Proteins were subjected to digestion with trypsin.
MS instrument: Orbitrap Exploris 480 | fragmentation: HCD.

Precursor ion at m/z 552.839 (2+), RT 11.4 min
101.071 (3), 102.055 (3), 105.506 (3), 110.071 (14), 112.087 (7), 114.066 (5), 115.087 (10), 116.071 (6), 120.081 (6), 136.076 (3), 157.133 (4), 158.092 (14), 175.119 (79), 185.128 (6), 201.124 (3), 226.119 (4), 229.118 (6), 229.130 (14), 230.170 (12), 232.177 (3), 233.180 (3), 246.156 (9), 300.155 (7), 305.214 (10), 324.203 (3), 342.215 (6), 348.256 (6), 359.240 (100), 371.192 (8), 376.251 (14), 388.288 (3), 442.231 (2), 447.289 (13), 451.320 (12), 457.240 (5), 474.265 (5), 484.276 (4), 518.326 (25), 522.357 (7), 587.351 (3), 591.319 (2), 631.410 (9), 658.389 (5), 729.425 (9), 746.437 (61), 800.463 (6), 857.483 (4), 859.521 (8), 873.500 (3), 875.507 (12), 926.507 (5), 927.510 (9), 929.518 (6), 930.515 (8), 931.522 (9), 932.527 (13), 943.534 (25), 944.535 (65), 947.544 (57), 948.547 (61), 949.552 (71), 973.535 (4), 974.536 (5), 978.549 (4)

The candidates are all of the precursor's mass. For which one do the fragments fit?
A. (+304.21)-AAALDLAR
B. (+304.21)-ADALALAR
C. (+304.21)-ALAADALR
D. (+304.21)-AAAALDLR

(+304.21)-AAALDLAR, option A.

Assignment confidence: very high
Interpreted peaks: 112.087 immonium R-NH3; 157.133 AL-CO internal; 158.092 y1-NH3; 175.119 y1; 185.128 AL internal; 201.124 LD-CO internal; 229.118 LD internal; 229.130 y2-NH3; 246.156 y2; 300.155 ALD internal; 305.214 cleaved tag; 342.215 y3-NH3; 348.256 a1; 359.240 y3; 371.192 AALD internal; 376.251 b1; 447.289 b2; 457.240 y4-NH3; 474.265 y4; 518.326 b3; 587.351 y5; 631.410 b4; 658.389 y6; 729.425 y7; 746.437 b5; 859.521 b6